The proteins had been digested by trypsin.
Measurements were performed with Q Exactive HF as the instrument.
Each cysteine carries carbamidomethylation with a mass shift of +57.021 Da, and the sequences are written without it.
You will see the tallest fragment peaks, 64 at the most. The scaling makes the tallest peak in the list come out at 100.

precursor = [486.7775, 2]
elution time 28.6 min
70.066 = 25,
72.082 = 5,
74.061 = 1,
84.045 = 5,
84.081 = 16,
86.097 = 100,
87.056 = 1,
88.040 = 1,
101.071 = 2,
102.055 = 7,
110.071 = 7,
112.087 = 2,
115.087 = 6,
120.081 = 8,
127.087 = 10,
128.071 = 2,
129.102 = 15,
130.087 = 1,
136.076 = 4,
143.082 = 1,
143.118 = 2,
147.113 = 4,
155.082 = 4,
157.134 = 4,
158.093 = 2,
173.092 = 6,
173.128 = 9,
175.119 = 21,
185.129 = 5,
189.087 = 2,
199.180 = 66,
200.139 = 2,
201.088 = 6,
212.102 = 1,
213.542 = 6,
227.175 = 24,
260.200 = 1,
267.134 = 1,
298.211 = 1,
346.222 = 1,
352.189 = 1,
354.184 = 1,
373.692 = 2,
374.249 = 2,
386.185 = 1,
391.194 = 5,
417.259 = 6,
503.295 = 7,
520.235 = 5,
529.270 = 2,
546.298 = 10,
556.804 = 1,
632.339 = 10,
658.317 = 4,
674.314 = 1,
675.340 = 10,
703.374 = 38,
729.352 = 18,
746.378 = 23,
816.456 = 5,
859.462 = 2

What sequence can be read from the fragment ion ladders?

The precursor sits at m/z 486.7775 with charge 2+, so the neutral mass is 971.540 Da.

y series, read from the C-terminus, starting from water plus a proton (19.018):
y1 175.119: +156.101 = R
y2 346.222: +171.103 = K(+43.01)
y3 417.259: +71.037 = A
y4 546.298: +129.039 = E
y5 675.340: +129.042 = E
y6 746.378: +71.038 = A
y7 859.462: +113.084 = L/I
Gap between the last y ion and the whole peptide (MH+): 113.09 = L/I

Start at 1.007 (a proton) and follow the b series from the N-terminus:
b2 227.175: +226.168 = possibly L/I + L/I
b3 298.211: +71.036 = A

The matched peptide reads LLAEEAK[+43.0058]R and has a calculated mass of 971.540 Da. Caveat: nothing in these steps tells L from I.

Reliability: 0.90
Peaks accounted for:
| m/z | ion |
|---|---|
| 86.097 | L/I immonium |
| 199.180 | a(2) |
| 227.175 | b(2) |
| 746.378 | y(6) |
| 175.119 | y(1) |
| 729.352 | y(6)-NH3 |
| 675.340 | y(5) |
| 546.298 | y(4) |
| 102.055 | E immonium |
| 417.259 | y(3) |
| 173.092 | int(AE-CO) |
| 201.088 | int(AE) |
| 84.045 | E-H2O immonium |
| 185.129 | int(LA) |
| 658.317 | y(5)-NH3 |
| 157.134 | int(LA-CO) |
| 529.270 | y(4)-NH3 |
| 112.087 | R-NH3 immonium |
| 859.462 | y(7) |
| 158.093 | y(1)-NH3 |
| 373.692 | y(6) 2+ |
| 346.222 | y(2) |
| 298.211 | b(3) |